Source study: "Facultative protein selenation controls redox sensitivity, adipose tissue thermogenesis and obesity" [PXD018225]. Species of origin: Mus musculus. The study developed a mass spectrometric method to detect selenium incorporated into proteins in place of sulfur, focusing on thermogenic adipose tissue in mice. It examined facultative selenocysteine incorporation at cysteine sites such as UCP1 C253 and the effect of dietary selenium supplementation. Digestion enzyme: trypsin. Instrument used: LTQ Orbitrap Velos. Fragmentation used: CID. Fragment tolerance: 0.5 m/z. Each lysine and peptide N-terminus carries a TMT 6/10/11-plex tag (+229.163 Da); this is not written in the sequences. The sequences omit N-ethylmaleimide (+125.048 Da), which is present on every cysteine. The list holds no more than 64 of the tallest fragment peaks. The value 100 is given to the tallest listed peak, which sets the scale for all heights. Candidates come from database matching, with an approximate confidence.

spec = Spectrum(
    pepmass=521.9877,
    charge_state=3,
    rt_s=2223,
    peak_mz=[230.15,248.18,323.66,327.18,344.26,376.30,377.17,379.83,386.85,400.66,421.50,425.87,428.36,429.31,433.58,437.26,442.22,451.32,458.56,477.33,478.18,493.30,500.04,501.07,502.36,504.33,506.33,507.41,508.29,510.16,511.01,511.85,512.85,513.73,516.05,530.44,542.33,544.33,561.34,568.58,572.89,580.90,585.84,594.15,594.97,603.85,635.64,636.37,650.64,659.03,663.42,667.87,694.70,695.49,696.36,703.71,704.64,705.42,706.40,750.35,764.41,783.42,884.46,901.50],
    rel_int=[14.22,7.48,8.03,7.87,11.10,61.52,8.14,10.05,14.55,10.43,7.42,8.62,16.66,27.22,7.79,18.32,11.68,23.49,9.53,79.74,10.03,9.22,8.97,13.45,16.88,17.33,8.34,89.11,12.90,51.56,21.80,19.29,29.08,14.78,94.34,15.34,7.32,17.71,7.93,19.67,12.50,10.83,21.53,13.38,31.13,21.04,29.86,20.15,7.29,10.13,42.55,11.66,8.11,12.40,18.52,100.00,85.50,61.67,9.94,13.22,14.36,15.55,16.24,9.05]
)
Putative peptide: RPLGFTWTK (99%)
Formula: C69[13C]8H120N16[15N]2O16
Theoretical neutral mass: 1562.9339 Da
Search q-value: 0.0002
Source protein: Rho GTPase-activating protein 42 (Arhgap42, B2RQE8)
Position in protein: 244-252
Observed mass: 1562.941 Da
What each peak is: 327.18: b4²⁺, 376.30: y1, 377.17: y1 M+1, 451.32: b6²⁺, 477.33: y2, 478.18: y2 M+1, 516.05: precursor-H2O³⁺, 544.33: b7²⁺, 594.97: b8²⁺, 663.42: y3, 764.41: y4, 901.50: b6